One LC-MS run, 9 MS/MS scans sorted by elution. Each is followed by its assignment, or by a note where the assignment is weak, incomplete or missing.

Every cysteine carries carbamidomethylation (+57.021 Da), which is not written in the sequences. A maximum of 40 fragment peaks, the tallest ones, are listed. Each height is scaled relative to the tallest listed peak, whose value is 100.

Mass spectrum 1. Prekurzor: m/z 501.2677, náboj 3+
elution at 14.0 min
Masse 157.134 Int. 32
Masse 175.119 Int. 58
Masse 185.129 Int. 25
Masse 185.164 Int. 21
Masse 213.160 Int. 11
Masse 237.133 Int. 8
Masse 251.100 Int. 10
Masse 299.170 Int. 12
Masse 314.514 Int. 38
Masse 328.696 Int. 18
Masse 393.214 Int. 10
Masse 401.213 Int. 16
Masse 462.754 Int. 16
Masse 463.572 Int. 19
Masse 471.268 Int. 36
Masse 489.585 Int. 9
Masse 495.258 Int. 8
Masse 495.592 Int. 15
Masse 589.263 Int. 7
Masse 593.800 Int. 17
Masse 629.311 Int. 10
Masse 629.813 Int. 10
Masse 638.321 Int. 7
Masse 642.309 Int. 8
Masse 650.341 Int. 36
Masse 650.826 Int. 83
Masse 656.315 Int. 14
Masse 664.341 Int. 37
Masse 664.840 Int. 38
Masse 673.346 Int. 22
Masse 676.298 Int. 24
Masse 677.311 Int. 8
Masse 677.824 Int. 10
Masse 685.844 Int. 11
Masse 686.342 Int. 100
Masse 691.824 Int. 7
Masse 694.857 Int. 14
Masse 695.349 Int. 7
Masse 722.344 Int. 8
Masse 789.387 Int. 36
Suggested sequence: LANFDRERVPER, probability 99%
Theoretical neutral mass: 1500.7797 Da | Precursor mass error: +1.0 ppm | Explained intensity: 63% | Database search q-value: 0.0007
Annotated peaks:
Masse 157.134 Int. 32 a2
Masse 175.119 Int. 58 y1
Masse 185.129 Int. 25 b2
Masse 185.164 Int. 21 ?
Masse 213.160 Int. 11 ?
Masse 237.133 Int. 8 ?
Masse 251.100 Int. 10 ?
Masse 299.170 Int. 12 b3
Masse 314.514 Int. 38 ?
Masse 328.696 Int. 18 y5^2
Masse 393.214 Int. 10 y6^2
Masse 401.213 Int. 16 y3
Masse 462.754 Int. 16 y7-17^2
Masse 463.572 Int. 19 y11^3
Masse 471.268 Int. 36 y7^2
Masse 489.585 Int. 9 ?
Masse 495.258 Int. 8 ?
Masse 495.592 Int. 15 parent-17^3
Masse 589.263 Int. 7 ?
Masse 593.800 Int. 17 y9-17^2
Masse 629.311 Int. 10 ?
Masse 629.813 Int. 10 ?
Masse 638.321 Int. 7 ?
Masse 642.309 Int. 8 ?
Masse 650.341 Int. 36 ?
Masse 650.826 Int. 83 y10-17^2
Masse 656.315 Int. 14 ?
Masse 664.341 Int. 37 b11^2
Masse 664.840 Int. 38 b11^2 13C
Masse 673.346 Int. 22 ?
Masse 676.298 Int. 24 ?
Masse 677.311 Int. 8 ?
Masse 677.824 Int. 10 ?
Masse 685.844 Int. 11 y11-18^2
Masse 686.342 Int. 100 y11-17^2
Masse 691.824 Int. 7 ?
Masse 694.857 Int. 14 y11^2
Masse 695.349 Int. 7 ?
Masse 722.344 Int. 8 ?
Masse 789.387 Int. 36 ?

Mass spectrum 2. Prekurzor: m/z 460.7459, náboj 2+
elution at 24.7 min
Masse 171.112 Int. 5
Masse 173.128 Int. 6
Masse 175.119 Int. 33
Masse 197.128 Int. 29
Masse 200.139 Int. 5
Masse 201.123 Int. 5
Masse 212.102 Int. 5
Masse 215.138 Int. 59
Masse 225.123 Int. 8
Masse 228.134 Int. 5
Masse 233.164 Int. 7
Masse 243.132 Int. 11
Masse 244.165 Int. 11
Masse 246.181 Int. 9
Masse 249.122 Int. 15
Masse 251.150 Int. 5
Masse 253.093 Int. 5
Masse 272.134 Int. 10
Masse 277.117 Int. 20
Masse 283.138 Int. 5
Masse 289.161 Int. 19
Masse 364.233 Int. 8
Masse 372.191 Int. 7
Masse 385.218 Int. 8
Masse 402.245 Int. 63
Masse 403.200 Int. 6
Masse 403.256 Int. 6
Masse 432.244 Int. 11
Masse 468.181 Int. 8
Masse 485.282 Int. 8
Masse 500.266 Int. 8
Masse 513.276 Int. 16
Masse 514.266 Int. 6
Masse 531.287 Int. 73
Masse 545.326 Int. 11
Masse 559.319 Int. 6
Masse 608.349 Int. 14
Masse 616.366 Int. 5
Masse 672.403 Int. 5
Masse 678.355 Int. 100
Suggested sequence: ELFELNR, probability 90%
Theoretical neutral mass: 919.4763 Da | Precursor mass error: +1.0 ppm | Explained intensity: 70% | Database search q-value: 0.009
Annotated peaks:
Masse 171.112 Int. 5 ?
Masse 173.128 Int. 6 ?
Masse 175.119 Int. 33 y1
Masse 197.128 Int. 29 ?
Masse 200.139 Int. 5 int LN-28
Masse 201.123 Int. 5 ?
Masse 212.102 Int. 5 ?
Masse 215.138 Int. 59 a2
Masse 225.123 Int. 8 b2-18
Masse 228.134 Int. 5 int LN
Masse 233.164 Int. 7 ?
Masse 243.132 Int. 11 b2
Masse 244.165 Int. 11 ?
Masse 246.181 Int. 9 ?
Masse 249.122 Int. 15 int FE-28
Masse 251.150 Int. 5 ?
Masse 253.093 Int. 5 ?
Masse 272.134 Int. 10 y2-17
Masse 277.117 Int. 20 int FE
Masse 283.138 Int. 5 ?
Masse 289.161 Int. 19 y2
Masse 364.233 Int. 8 ?
Masse 372.191 Int. 7 b3-18
Masse 385.218 Int. 8 y3-17
Masse 402.245 Int. 63 y3
Masse 403.200 Int. 6 ?
Masse 403.256 Int. 6 ?
Masse 432.244 Int. 11 ?
Masse 468.181 Int. 8 ?
Masse 485.282 Int. 8 ?
Masse 500.266 Int. 8 ?
Masse 513.276 Int. 16 y4-18
Masse 514.266 Int. 6 ?
Masse 531.287 Int. 73 y4
Masse 545.326 Int. 11 ?
Masse 559.319 Int. 6 ?
Masse 608.349 Int. 14 ?
Masse 616.366 Int. 5 ?
Masse 672.403 Int. 5 ?
Masse 678.355 Int. 100 y5
Probably co-isolated: LIHISQAALGEVK [z=3] - y2 246.181, b3 364.233, y4 432.244, y5 545.326, y6 616.366

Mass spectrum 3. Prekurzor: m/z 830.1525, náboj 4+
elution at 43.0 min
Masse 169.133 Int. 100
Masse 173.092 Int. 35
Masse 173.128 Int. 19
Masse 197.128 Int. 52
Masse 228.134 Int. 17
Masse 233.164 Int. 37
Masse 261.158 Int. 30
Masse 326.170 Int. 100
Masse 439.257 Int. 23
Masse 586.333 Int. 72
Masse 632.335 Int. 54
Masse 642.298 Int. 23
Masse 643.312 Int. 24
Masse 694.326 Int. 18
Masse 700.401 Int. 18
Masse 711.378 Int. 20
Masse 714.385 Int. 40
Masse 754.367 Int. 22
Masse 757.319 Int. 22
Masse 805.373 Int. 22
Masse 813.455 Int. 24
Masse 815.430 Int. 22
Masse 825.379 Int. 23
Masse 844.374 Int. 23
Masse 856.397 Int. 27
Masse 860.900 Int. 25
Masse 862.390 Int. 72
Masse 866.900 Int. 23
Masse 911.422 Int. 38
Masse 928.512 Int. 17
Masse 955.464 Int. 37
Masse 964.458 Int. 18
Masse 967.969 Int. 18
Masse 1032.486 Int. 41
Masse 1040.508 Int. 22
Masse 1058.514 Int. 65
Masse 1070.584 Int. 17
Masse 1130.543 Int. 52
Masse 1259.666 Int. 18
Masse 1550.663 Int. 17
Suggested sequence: no peptide assigned

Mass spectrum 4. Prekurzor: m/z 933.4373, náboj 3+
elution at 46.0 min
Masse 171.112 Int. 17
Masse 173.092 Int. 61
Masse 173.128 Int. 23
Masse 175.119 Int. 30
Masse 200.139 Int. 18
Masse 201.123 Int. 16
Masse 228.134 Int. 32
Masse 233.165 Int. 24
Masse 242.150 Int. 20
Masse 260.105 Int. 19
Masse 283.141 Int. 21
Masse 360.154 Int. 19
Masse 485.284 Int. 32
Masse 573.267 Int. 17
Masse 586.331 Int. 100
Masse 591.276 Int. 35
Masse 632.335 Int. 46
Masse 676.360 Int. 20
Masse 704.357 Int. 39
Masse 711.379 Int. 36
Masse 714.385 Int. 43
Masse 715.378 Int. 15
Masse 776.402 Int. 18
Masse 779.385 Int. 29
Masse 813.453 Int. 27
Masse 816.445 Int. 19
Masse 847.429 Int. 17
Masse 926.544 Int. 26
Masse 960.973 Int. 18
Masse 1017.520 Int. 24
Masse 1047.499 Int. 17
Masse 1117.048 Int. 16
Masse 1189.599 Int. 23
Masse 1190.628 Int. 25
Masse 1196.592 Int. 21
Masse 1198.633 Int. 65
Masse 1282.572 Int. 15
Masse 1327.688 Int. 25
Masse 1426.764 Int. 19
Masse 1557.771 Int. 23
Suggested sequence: unidentified

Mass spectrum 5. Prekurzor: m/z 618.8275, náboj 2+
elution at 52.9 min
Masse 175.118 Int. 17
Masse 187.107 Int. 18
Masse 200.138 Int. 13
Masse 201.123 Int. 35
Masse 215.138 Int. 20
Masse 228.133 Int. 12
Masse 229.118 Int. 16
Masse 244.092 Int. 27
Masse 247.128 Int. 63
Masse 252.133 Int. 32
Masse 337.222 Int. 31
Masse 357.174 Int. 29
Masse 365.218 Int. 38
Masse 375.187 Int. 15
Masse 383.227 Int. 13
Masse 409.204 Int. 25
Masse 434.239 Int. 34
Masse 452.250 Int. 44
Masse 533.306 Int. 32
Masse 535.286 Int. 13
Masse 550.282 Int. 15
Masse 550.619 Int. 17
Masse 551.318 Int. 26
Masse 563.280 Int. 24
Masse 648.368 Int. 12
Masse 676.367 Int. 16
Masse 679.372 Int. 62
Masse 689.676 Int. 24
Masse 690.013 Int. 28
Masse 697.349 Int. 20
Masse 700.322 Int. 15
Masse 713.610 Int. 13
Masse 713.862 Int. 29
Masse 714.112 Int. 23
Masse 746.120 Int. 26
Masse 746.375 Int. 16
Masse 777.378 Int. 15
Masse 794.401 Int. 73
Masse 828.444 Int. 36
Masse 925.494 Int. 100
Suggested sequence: [-17.0265]-QSLPPGLSVQDL, probability 85%
Theoretical neutral mass: 1235.6398 Da | Precursor mass error: +0.5 ppm | Explained intensity: 45% | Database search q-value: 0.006
Annotated peaks:
Masse 175.118 Int. 17 ?
Masse 187.107 Int. 18 ?
Masse 200.138 Int. 13 ?
Masse 201.123 Int. 35 ?
Masse 215.138 Int. 20 ?
Masse 228.133 Int. 12 ?
Masse 229.118 Int. 16 y2-18
Masse 244.092 Int. 27 ?
Masse 247.128 Int. 63 y2
Masse 252.133 Int. 32 int PPG
Masse 337.222 Int. 31 ?
Masse 357.174 Int. 29 y3-18
Masse 365.218 Int. 38 int LPPG
Masse 375.187 Int. 15 y3
Masse 383.227 Int. 13 ?
Masse 409.204 Int. 25 b4
Masse 434.239 Int. 34 ?
Masse 452.250 Int. 44 int PPGLS
Masse 533.306 Int. 32 ?
Masse 535.286 Int. 13 a6
Masse 550.282 Int. 15 ?
Masse 550.619 Int. 17 ?
Masse 551.318 Int. 26 int PPGLSV
Masse 563.280 Int. 24 b6
Masse 648.368 Int. 12 a7
Masse 676.367 Int. 16 b7
Masse 679.372 Int. 62 ?
Masse 689.676 Int. 24 ?
Masse 690.013 Int. 28 ?
Masse 697.349 Int. 20 ?
Masse 700.322 Int. 15 ?
Masse 713.610 Int. 13 ?
Masse 713.862 Int. 29 ?
Masse 714.112 Int. 23 ?
Masse 746.120 Int. 26 ?
Masse 746.375 Int. 16 b8-17
Masse 777.378 Int. 15 ?
Masse 794.401 Int. 73 ?
Masse 828.444 Int. 36 y8
Masse 925.494 Int. 100 y9

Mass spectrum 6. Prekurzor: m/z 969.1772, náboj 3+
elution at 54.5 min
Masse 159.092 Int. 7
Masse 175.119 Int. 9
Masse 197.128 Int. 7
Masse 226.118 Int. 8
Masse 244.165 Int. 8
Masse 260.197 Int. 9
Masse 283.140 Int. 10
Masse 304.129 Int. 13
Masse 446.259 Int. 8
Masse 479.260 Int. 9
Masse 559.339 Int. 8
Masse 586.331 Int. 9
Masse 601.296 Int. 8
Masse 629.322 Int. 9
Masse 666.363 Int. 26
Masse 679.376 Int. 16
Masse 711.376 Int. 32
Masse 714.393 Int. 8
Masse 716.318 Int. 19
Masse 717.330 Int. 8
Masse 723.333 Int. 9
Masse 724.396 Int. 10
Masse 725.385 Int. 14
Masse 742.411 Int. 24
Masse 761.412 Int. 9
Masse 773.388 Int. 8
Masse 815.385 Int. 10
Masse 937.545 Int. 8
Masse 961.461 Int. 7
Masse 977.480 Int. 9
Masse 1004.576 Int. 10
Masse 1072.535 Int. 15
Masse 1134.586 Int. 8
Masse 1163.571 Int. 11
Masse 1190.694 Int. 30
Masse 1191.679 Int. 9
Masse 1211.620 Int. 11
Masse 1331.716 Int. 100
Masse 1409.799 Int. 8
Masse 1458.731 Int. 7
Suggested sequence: AGATTLNIPDTVGYTVPTEFGQLIADIK, probability 90%
Theoretical neutral mass: 2904.5121 Da | Precursor mass error: -0.8 ppm | Explained intensity: 45% | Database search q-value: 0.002
Annotated peaks:
Masse 159.092 Int. 7 ?
Masse 175.119 Int. 9 ?
Masse 197.128 Int. 7 int VP
Masse 226.118 Int. 8 ?
Masse 244.165 Int. 8 ?
Masse 260.197 Int. 9 y2
Masse 283.140 Int. 10 b4-18
Masse 304.129 Int. 13 ?
Masse 446.259 Int. 8 y4
Masse 479.260 Int. 9 ?
Masse 559.339 Int. 8 y5
Masse 586.331 Int. 9 ?
Masse 601.296 Int. 8 ?
Masse 629.322 Int. 9 b7
Masse 666.363 Int. 26 y12^2
Masse 679.376 Int. 16 ?
Masse 711.376 Int. 32 ?
Masse 714.393 Int. 8 ?
Masse 716.318 Int. 19 ?
Masse 717.330 Int. 8 ?
Masse 723.333 Int. 9 ?
Masse 724.396 Int. 10 b8-18
Masse 725.385 Int. 14 b8-17
Masse 742.411 Int. 24 b8
Masse 761.412 Int. 9 ?
Masse 773.388 Int. 8 ?
Masse 815.385 Int. 10 ?
Masse 937.545 Int. 8 ?
Masse 961.461 Int. 7 ?
Masse 977.480 Int. 9 ?
Masse 1004.576 Int. 10 y9
Masse 1072.535 Int. 15 ?
Masse 1134.586 Int. 8 ?
Masse 1163.571 Int. 11 ?
Masse 1190.694 Int. 30 ?
Masse 1191.679 Int. 9 ?
Masse 1211.620 Int. 11 b13
Masse 1331.716 Int. 100 y12
Masse 1409.799 Int. 8 ?
Masse 1458.731 Int. 7 ?

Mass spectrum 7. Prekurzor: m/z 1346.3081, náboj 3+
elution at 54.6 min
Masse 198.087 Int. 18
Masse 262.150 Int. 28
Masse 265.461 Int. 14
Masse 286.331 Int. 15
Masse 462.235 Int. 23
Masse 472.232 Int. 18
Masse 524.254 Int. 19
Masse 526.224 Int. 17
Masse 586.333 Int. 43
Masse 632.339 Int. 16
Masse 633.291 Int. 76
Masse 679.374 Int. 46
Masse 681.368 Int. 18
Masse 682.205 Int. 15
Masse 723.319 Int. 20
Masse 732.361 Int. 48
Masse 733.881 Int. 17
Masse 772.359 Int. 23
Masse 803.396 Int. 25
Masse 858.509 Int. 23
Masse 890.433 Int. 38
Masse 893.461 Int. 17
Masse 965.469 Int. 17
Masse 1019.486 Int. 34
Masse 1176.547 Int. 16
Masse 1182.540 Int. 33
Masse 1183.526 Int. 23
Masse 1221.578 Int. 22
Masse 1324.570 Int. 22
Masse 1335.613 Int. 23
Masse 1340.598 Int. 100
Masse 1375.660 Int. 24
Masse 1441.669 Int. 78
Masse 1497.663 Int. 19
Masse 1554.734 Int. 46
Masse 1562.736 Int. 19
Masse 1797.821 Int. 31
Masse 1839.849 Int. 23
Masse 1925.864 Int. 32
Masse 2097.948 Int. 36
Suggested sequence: unassigned

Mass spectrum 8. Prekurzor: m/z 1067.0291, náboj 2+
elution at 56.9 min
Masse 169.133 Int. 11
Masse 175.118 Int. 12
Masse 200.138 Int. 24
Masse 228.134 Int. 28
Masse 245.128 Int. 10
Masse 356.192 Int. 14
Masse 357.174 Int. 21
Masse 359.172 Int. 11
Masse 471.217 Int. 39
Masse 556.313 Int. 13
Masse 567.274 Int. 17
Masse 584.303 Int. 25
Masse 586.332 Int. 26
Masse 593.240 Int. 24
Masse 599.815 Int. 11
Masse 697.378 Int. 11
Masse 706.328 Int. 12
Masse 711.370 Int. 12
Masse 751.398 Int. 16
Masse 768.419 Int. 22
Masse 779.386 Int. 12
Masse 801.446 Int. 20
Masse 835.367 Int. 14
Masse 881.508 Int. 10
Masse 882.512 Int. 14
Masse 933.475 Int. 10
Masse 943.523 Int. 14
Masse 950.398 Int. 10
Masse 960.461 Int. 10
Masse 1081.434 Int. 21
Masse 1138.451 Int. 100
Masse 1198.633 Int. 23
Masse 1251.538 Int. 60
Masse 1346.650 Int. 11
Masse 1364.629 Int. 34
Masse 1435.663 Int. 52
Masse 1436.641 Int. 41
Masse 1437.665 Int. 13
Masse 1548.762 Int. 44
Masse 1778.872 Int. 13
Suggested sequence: unknown

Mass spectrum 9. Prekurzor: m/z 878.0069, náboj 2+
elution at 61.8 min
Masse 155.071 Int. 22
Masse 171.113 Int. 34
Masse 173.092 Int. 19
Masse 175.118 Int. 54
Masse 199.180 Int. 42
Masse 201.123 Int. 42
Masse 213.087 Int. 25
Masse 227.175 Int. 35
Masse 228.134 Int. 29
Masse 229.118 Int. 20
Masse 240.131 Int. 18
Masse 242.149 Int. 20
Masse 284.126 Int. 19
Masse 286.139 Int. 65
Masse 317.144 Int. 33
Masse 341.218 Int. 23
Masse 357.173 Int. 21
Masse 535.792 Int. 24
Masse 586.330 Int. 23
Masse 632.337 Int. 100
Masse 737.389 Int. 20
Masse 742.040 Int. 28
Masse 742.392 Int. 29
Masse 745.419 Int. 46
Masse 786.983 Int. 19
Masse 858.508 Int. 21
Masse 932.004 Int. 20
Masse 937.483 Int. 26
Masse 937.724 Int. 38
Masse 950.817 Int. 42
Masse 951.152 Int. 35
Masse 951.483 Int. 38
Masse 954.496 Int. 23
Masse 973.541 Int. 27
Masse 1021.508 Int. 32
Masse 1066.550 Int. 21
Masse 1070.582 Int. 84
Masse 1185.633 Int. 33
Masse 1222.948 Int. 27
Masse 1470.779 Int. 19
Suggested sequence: no confident match

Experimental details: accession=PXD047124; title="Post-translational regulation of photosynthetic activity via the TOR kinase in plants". The sample is from Nicotiana benthamiana. Protein cleavage by trypsin. Data were collected with HCD fragmentation on Q Exactive.